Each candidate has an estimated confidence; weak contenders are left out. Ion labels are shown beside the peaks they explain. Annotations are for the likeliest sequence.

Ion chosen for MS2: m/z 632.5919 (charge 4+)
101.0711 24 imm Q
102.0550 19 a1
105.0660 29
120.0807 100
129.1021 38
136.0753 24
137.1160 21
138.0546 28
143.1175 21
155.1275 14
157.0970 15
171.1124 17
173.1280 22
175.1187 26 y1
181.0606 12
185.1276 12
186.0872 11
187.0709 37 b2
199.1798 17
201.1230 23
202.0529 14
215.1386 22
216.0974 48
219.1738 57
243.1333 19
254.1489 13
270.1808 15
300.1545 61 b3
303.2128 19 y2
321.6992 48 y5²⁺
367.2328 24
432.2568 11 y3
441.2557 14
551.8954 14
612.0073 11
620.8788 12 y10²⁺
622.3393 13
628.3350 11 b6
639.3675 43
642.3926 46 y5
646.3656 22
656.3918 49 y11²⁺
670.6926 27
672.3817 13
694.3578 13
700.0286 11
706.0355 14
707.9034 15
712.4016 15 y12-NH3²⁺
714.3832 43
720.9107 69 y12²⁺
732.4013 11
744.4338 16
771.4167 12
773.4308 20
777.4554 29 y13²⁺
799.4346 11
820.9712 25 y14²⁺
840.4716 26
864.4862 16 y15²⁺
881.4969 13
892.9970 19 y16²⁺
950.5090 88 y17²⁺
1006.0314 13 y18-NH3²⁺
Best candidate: EGLISQDGSSLEALLRTDPLEKR
Confidence in the match: 0.99
Alternatives: none in contention
Modified residues: none
Precursor error: +3.8 ppm
Share of listed intensity explained: 39%
Protein: Zinc finger protein ubi-d4 (DPF2, Q92785)
Residues: 109-131
Taxon: Homo sapiens
Measured neutral mass: 2526.338 Da

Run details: organism=Homo sapiens. Sample details: material: prostate tissue (FFPE radical prostatectomy); extract: whole cell protein extract, SAX fractionated; method: Super-SILAC spike-in reference, Q Exactive. The sample was digested using trypsin. Fragmented by HCD.